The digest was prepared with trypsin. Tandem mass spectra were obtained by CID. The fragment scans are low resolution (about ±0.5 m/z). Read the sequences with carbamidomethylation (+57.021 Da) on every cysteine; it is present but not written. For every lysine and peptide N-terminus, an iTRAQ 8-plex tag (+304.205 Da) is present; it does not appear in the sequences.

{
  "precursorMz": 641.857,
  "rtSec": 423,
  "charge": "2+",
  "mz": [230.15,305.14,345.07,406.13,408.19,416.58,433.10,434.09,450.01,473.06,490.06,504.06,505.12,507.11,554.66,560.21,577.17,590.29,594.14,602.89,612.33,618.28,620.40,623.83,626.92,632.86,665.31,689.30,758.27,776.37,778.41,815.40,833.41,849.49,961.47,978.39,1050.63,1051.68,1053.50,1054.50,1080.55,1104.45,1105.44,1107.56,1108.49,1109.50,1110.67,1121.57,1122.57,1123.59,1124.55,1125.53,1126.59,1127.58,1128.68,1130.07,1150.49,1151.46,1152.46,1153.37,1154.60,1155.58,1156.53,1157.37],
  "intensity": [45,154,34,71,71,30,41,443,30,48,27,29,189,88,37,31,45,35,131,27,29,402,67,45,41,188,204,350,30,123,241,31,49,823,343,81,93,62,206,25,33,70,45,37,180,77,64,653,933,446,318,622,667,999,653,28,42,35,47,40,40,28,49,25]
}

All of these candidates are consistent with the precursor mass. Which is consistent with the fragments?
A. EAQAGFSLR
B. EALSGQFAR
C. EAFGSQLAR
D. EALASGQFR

Answer: D

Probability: 99%
Assignments: 305.14 is y2-NH3+, 406.13 is a1+, 433.10 is y3-NH3+, 434.09 is b1+, 450.01 is y3+, 490.06 is y4-NH3+, 505.12 is b2+, 507.11 is y4+, 577.17 is y5-NH3+, 590.29 is a3+, 594.14 is y5+, 618.28 is b3+, 632.86 is parent-H2O++, 665.31 is y6+, 689.30 is b4+, 758.27 is b5-H2O+, 776.37 is b5+, 778.41 is y7+, 815.40 is b6-H2O+, 833.41 is b6+, 849.49 is y8+, 961.47 is b7+, 1080.55 is a8+, 1108.49 is b8+, 1109.50 is b8+ M+1